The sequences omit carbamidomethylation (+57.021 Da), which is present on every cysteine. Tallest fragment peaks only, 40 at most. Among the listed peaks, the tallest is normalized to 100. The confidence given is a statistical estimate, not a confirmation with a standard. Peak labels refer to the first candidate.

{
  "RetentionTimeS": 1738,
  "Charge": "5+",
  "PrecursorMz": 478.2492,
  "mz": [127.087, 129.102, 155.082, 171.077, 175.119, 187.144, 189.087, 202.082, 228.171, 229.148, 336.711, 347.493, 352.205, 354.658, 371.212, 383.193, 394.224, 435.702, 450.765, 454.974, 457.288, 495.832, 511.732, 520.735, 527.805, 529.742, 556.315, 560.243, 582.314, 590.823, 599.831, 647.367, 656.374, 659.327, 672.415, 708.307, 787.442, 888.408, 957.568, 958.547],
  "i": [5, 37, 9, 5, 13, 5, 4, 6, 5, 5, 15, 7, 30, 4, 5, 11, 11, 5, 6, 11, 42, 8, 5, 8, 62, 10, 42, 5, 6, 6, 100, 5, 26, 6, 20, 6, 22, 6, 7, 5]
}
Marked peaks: {"y1 +R": 175.119, "y4 +PGK": 457.288, "y4^2+": 229.148, "y6 +SK": 672.415, "y6^2+": 336.711, "y7 +D": 787.442, "y7^2+": 394.224, "y8^2+ +L": 450.765, "y10^2+ +PG": 527.805, "y10^3+": 352.205, "y11^2+ +G": 556.315, "y11^3+": 371.212, "y12^2+ +S": 599.831, "y13^2+ +L": 656.374, "b2 +VK": 228.171, "b9": 888.408, "y12-H2O^2+": 590.823, "y13-H2O^2+": 647.367, "b9-H2O^2+": 435.702, "b11-H2O^2+": 529.742, "internal GP-CO": 127.087, "internal GP": 155.082, "internal TS-H2O": 171.077, "internal TS": 189.087, "internal SN": 202.082, "internal PGLD": 383.193}
Possible sequences:
1) VKEGN[Deamidated]GTSNSTLSGPGLDSKPGKR, probability 0.70
2) VKEGNGTSN[Deamidated]STLSGPGLDSKPGKR, probability 0.20
The site of the modification is ambiguous.
Source protein: Mediator of RNA polymerase II transcription subunit 1 (MED1, Q15648)
Position in protein: 972-995
Protein's organism: Homo sapiens
Neutral mass: 2386.210 Da

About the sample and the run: This one is from Homo sapiens. Digestion enzyme: trypsin. The method of fragmentation was HCD.